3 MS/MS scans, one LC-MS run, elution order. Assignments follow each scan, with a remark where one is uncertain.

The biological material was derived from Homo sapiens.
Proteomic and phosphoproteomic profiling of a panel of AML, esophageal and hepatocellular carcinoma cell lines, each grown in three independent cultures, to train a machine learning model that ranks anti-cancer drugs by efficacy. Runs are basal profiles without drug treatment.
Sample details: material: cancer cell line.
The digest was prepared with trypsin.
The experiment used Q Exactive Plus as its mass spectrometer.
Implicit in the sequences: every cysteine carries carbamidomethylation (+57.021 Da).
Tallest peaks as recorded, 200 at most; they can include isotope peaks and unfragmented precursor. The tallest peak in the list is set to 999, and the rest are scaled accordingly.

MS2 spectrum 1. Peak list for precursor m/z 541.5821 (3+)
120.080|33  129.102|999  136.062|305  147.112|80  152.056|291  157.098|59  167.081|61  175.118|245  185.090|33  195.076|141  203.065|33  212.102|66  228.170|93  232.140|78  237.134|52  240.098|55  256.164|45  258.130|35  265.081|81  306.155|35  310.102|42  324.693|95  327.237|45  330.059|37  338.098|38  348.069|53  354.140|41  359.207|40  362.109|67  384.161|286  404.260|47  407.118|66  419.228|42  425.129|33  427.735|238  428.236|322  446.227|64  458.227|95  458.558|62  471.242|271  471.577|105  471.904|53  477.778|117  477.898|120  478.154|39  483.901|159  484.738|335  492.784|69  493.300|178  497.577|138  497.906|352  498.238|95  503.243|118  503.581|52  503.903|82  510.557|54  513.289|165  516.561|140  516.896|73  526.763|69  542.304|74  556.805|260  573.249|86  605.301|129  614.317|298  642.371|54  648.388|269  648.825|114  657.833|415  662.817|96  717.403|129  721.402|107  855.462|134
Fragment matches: 175.118 y1+ +R, 404.260 y3+ +TK, 324.693 y5++ +PF, 212.102 b2+ +NP, 717.403 y6-H3PO4+, 359.207 y6-H3PO4++, 427.735 y7-H3PO4++, 195.076 b2-NH3+, 120.080 Imm-F
Top candidate: NPSDSAVHS[Phospho]PFTKR (0.99)

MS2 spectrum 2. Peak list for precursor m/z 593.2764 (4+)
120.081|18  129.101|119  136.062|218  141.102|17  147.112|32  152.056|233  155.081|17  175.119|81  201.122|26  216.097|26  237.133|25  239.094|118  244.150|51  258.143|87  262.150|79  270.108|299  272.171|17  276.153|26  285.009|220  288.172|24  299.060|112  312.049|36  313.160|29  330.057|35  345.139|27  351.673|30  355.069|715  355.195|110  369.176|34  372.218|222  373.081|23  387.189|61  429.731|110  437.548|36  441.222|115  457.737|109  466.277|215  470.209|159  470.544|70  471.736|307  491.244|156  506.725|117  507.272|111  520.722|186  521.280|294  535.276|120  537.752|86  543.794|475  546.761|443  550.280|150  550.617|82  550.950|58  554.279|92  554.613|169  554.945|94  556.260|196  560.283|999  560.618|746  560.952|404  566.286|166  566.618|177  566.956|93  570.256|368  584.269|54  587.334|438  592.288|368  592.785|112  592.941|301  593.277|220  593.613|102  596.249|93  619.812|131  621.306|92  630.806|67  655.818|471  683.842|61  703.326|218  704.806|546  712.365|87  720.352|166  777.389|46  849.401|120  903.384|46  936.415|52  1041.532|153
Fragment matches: 147.112 y1+ +K, 276.153 y2+ +E, 491.244 y4+ +SQ, 720.352 y6+ +QT, 849.401 y7+ +E, 903.384 b7+, 520.722 b8++ +H, 570.256 b9++ +V, 704.806 b12++ +PGD, 470.209 b12+++, 129.101 y1-H2O+, 258.143 y2-H2O+, 387.189 y3-NH3+, 703.326 y6-NH3+, 351.673 y6-H2O++, 471.736 b8-H3PO4++, 1041.532 b9-H3PO4+, 655.818 b12-H3PO4++, 712.365 b13-H3PO4++, 593.277 p++++, 270.108 int. PGD, 345.139 int. SQE, 369.176 int. VPGD, 470.544 b12+++ isotope
Top candidate: SNRHS[Phospho]IQHVPGDIEQTSQEK (0.45) / S[Phospho]NRHSIQHVPGDIEQTSQEK (0.40)
The peaks do not settle the modification site.

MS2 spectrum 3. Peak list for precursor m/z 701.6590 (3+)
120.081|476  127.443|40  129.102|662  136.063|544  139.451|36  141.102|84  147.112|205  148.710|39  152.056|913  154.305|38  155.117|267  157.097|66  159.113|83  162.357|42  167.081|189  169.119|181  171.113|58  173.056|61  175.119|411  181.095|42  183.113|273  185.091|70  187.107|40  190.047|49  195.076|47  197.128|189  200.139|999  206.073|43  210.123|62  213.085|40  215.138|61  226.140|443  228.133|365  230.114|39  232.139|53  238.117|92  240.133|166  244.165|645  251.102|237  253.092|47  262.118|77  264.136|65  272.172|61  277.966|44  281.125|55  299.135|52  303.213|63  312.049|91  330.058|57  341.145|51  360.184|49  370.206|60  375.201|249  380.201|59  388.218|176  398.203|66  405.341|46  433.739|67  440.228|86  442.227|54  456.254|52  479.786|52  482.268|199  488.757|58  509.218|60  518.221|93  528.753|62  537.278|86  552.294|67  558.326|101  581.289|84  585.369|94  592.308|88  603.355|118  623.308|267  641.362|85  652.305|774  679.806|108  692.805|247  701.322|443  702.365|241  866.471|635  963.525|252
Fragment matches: 147.112 y1+ +K, 244.165 y2+ +P, 641.362 y6+, 866.471 y9+ +PAG, 433.739 y9++, 963.525 y10+ +P, 482.268 y10++, 228.133 b2+ +NL, 375.201 b3+ +F, 129.102 y1-H2O+, 552.294 y12-H3PO4++, 210.123 b2-H2O+, 200.139 a2+, 281.125 int. PSN-H2O, 299.135 int. PSN, 398.203 int. PSNV, 120.081 Imm-F
Top candidate: NLFNNQGNAS[Phospho]PPAGPSNVPK (0.90)